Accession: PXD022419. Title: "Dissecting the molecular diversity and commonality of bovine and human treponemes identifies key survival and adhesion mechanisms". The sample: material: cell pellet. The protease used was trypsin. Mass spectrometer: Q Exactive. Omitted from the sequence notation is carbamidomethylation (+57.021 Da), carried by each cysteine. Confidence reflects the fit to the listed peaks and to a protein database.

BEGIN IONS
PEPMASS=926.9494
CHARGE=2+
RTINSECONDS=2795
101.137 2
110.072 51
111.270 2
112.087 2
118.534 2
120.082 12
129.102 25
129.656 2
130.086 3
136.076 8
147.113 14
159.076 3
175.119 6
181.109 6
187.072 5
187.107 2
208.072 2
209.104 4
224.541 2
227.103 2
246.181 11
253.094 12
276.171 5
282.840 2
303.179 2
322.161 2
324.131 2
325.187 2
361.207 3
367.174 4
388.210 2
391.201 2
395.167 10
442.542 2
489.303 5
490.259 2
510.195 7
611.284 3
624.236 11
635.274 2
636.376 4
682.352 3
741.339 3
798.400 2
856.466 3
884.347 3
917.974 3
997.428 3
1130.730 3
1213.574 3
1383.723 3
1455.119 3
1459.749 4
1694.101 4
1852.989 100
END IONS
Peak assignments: 147.113 y1, 246.181 y2, 361.207 y3, 489.303 y4, 636.376 y5, 856.466 y7, 798.400 y14^2, 187.072 b2, 395.167 b4, 510.195 b5, 624.236 b7, 884.347 b9, 997.428 b10, 129.102 y1-H2O, 130.086 y1-NH3, 159.076 a2, 367.174 a4, 181.109 int AH-CO, 209.104 int AH, 253.094 int HD, 276.171 int FK, 324.131 int AHD, 391.201 int FKD, 110.072 imm(H), 120.082 imm(F), 136.076 imm(Y)
Candidates, best first:
1. DAAHDGGPYIGYFKDVK (confidence 99%)
Molecular formula: C85H121N21O26
Calculated mass: 1851.8792 Da
Error: +2.7 ppm
Bonds covered: 12 of 16
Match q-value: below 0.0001
From protein: Flagellar filament outer layer protein (flaA, A0A0B7GZY3)
Observed mass: 1851.884 Da